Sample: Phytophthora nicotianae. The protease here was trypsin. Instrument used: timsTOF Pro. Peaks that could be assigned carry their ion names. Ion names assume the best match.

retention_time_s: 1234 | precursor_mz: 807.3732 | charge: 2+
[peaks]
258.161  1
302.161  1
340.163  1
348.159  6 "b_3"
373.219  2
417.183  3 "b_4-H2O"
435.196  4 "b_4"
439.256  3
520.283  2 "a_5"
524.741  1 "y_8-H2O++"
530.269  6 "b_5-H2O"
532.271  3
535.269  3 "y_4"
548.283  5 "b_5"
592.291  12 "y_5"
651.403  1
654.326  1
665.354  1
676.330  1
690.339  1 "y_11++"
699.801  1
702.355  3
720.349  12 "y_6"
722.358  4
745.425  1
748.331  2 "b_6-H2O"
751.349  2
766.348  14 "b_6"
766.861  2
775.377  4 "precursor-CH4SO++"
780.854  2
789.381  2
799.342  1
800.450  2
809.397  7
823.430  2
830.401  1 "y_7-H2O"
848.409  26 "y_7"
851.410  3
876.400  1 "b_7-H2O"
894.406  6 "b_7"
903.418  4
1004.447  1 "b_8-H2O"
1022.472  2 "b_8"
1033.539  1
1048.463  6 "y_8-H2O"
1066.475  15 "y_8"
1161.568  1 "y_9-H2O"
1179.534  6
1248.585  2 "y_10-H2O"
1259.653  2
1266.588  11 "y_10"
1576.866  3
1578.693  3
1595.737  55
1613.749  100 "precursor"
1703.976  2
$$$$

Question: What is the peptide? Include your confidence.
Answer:
- M[Oxidation]SLSLW[Dioxidation]QQGTC[Carbamidomethyl]VR, probability 0.90

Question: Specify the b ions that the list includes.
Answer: b3, b4, b5, b6, b7 and b8.